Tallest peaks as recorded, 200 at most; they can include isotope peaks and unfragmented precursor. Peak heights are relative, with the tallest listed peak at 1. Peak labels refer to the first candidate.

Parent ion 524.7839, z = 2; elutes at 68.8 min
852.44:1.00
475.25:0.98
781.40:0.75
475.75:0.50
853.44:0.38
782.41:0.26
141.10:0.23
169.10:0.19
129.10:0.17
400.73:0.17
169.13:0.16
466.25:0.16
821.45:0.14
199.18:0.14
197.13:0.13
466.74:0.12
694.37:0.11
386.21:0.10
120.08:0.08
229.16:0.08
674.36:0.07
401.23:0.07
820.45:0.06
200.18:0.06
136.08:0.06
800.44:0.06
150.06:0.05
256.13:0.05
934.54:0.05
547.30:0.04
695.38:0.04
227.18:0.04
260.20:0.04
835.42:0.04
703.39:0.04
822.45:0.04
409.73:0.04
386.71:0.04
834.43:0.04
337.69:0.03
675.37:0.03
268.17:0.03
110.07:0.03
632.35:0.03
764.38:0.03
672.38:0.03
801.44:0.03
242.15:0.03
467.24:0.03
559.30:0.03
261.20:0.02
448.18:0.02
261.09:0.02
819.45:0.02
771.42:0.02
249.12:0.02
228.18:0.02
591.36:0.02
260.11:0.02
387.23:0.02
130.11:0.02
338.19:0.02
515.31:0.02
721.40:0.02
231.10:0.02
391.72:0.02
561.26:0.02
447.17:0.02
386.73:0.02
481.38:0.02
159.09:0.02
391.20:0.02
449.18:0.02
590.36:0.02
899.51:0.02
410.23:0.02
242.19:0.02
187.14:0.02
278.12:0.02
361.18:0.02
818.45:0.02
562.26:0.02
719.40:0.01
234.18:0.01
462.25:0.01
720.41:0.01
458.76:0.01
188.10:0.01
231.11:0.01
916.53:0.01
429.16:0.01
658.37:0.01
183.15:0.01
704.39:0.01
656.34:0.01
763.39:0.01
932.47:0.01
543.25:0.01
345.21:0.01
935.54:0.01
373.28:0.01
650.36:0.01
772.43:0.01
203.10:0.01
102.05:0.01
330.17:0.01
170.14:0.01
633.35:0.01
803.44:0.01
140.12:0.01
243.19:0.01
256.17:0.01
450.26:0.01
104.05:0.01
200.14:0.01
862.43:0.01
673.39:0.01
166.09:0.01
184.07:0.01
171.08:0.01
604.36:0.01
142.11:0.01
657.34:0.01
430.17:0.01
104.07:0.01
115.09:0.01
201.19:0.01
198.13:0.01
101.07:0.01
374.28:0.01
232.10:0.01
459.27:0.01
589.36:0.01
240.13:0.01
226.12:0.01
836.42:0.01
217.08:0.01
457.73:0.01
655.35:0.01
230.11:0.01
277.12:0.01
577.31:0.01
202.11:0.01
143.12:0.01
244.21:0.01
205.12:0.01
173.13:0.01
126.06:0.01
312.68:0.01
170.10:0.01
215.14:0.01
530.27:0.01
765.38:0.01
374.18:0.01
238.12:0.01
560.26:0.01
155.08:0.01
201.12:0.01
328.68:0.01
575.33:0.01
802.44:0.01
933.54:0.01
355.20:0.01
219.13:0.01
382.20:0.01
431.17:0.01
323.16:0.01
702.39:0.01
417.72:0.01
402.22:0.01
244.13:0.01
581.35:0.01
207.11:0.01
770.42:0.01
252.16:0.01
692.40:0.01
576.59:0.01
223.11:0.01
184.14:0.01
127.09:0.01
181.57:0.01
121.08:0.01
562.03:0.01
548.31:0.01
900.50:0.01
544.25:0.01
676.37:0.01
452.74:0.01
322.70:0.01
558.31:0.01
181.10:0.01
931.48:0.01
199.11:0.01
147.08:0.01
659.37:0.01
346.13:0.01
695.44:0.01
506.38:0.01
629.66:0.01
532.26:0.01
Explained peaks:
y1 +M 150.06
y2 +Q 278.12
y3 +L 391.20
y4 +R 547.30
y5 +F 694.37
y6 +S 781.40
y7 +A 852.44
y8 2+ +P 475.25
b2 +VP 197.13
b3 +A 268.17
b4 +S 355.20
b6 +FR 658.37
b8 +LQ 899.51
b8 2+ 450.26
y2-H2O 260.11
y2-NH3 261.09
y4-NH3 530.27
y6-H2O 763.39
y6-NH3 764.38
y6-H2O 2+ 382.20
y7-H2O 834.43
y7-NH3 835.42
y7-H2O 2+ 417.72
y8-H2O 931.48
y8-NH3 932.47
y8-H2O 2+ 466.25
a2 169.13
internal PA-CO 141.10
internal PA 169.10
internal PAS-H2O 238.12
internal LQ 242.15
internal PAS 256.13
internal ASFR 462.25
internal PASFR 559.30
internal PASFRL 672.38
Q immonium 101.07
M immonium 104.05
F immonium 120.08
F immonium 13C 121.08
internal PA-CO 13C 142.11
internal PA 13C 170.10
a2 13C 170.14
b2 13C 198.13
y8-H2O 2+ 13C 466.74
y8 2+ 13C 475.75
y4 13C 548.31
b6 13C 659.37
internal PASFRL 13C 673.39
y5 13C 695.38
y6-NH3 13C 765.38
y6 13C 782.41
y7-NH3 13C 836.42
y7 13C 853.44
Rank 1: VPASFRLQM - high
Monoisotopic mass: 1047.5535 Da
Precursor error: -0.3 ppm
Matched intensity: 65%
Cleavages seen: 8 of 8
From protein: Mini-chromosome maintenance complex-binding protein (MCMBP, Q9BTE3)
Protein positions: 414-422
Protein's organism: Homo sapiens
Neutral mass: 1047.553 Da

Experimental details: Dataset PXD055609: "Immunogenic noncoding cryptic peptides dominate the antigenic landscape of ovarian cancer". The analysed material came from Homo sapiens. Tumor tissue or ascites cells lysed in detergent buffer, precleared on Protein A-Sepharose, HLA class I-peptide complexes immunoaffinity-enriched, peptides eluted with 1% TFA and C18 stage-tip purified; LC-MS/MS on Orbitrap Eclipse, searched against RNA-seq-derived noncoding database. The sample: clinical group: metastatic ovarian cancer; extract: HLA class I immunopeptidome. Digestion enzyme: none used. Spectra from Orbitrap Eclipse, fragmentation method HCD.